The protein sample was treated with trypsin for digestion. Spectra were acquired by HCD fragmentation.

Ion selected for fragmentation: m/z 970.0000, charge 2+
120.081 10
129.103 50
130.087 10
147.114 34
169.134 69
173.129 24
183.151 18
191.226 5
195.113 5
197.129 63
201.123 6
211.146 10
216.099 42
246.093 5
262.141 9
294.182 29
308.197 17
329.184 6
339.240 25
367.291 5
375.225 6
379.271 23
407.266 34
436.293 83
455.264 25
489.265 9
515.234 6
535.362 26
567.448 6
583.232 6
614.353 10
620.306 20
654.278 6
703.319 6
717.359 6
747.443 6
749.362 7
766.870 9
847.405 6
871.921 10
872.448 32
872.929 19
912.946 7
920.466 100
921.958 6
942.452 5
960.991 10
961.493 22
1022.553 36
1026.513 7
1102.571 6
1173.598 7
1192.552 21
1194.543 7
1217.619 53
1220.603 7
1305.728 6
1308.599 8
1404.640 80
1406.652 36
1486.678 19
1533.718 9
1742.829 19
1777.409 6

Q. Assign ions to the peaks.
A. 129.103 -> y1-H2O; 130.087 -> y1-NH3; 147.114 -> y1; 169.134 -> a2; 183.151 -> int PI-CO; 195.113 -> int PP; 197.129 -> b2; 211.146 -> int PI; 246.093 -> int MN; 262.141 -> y2; 294.182 -> b3; 308.197 -> int PPI; 339.240 -> int PIK; 375.225 -> y3; 379.271 -> a4; 407.266 -> b4; 436.293 -> int PPIK; 489.265 -> y4; 535.362 -> b5; 620.306 -> y5; 717.359 -> b14-NH3(2+); 747.443 -> b7; 766.870 -> y14(2+); 920.466 -> y17(2+); 960.991 -> p-H2O(2+); 961.493 -> p-NH3(2+); 1192.552 -> y11; 1220.603 -> b12; 1404.640 -> y13

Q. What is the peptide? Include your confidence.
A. VPPIKPN[+0.9840]AGEESVMNLDK
Reliability: 99%